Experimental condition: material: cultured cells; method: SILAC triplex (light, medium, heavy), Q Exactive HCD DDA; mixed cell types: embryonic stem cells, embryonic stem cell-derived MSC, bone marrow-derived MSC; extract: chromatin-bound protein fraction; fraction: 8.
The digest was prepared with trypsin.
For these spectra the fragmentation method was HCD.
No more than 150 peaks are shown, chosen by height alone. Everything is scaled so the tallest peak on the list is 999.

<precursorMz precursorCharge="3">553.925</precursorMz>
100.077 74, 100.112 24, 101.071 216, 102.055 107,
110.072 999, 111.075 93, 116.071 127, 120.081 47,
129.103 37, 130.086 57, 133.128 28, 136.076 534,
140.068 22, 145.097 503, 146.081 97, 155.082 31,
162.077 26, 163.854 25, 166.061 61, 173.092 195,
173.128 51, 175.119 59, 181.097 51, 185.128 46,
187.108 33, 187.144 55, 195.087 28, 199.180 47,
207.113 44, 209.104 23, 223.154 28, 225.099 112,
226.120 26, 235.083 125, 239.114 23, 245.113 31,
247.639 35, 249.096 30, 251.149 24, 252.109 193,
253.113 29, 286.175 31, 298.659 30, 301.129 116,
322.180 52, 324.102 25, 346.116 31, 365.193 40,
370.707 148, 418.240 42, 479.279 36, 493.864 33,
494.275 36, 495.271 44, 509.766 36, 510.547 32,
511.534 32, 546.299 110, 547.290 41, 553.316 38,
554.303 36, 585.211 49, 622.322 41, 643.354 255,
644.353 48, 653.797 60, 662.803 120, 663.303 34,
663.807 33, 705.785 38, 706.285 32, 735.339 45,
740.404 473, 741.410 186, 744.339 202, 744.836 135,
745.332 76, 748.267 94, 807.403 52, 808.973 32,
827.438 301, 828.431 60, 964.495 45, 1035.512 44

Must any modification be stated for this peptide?
Yes, record carbamidomethylation on C4.

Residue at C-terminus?
Arginine [R].

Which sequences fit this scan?
TAYC[Carbamidomethyl]EAHSPPGAATAR, 99%

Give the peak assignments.
102.055: imm E; 110.072: imm H; 111.075: imm H 13C; 136.076: imm Y; 145.097: a2; 155.082: b2-18; 173.092: b2; 175.119: y1; 209.104: internal-AH; 225.099: internal-HS; 226.120: internal-PGA; 322.180: y7(2+); 324.102: internal-YC[Carbamidomethyl]; 370.707: y8(2+); 418.240: y4; 546.299: y6; 643.354: y7; 644.353: y7 13C; 653.797: y13-18(2+); 662.803: y13(2+); 663.303: y13(2+) 13C; 663.807: y13(2+) 13C2; 735.339: y14-18(2+); 740.404: y8; 741.410: y8 13C; 744.339: y14(2+); 744.836: y14(2+) 13C; 745.332: y14(2+) 13C2; 827.438: y9; 964.495: y10